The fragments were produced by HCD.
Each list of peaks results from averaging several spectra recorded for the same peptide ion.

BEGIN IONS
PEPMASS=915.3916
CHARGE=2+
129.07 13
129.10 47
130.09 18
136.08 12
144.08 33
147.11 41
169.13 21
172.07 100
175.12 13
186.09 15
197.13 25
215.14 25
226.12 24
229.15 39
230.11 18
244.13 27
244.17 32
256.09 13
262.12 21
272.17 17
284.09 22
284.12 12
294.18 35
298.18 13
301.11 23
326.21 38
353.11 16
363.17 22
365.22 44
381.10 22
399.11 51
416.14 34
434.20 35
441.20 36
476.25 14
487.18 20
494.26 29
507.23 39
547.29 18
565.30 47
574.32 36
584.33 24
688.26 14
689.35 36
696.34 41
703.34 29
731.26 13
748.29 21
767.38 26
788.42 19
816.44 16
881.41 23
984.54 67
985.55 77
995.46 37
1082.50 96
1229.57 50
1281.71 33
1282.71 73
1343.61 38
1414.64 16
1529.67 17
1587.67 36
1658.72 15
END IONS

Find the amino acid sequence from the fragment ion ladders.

For the precursor at m/z 915.3916 in charge state 2+, the neutral mass is 1828.769 Da.

Stepping through the y ions from the C-terminus, beginning from water plus a proton (19.018):
y1 147.11: +128.09 = K
y2 294.18: +147.07 = F
y3 365.22: +71.04 = A
y4 494.26: +129.04 = E
y5 565.30: +71.04 = A
y6 696.34: +131.04 = M
y7 767.38: +71.04 = A
y8 881.41: +114.03 = N
y9 995.46: +114.05 = N
y10 1082.50: +87.04 = S
y11 1229.57: +147.07 = F
y12 1343.61: +114.04 = N
y13 1414.64: +71.03 = A
y14 1529.67: +115.03 = D
y15 1658.72: +129.05 = E
Interval from the last y ion to the full peptide (MH+): 171.06 = tentatively G + N, order unknown

b ions read from the N-terminal end; the starting point is a proton (1.007):
b? 172.07: +171.06 = tentatively G + N, order unknown
b? 301.11: +129.04 = E
b? 416.14: +115.03 = D
b? 487.18: +71.04 = A
b? 748.29: +261.11 = tentatively F + N, order unknown

Reading, N- to C-terminus: {171.06}EDANFSNNAMAEAFK (unresolved stretches are given as masses).

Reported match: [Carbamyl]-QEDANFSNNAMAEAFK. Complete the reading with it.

- [Carbamyl]-Q: calculated 171.064, observed 171.06
Peptide mass: 1828.769 Da (calculated).

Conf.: 99%
Assignments: y1 147.11, y2 294.18, y3 365.22, y4 494.26, y5 565.30, y6 696.34, y7 767.38, y8 881.41, y9 995.46, y10 1082.50, y11 1229.57, y12 1343.61, y13 1414.64, y14 1529.67, y15 1658.72, b1 172.07, b2 301.11, b3 416.14, b4 487.18, b6 748.29, y1-H2O 129.10, y1-NH3 130.09, y4-H2O 476.25, y5-H2O 547.29, b2-NH3 284.09, b3-NH3 399.11, b6-NH3 731.26, a1 144.08, internal AN 186.09, internal NF 262.12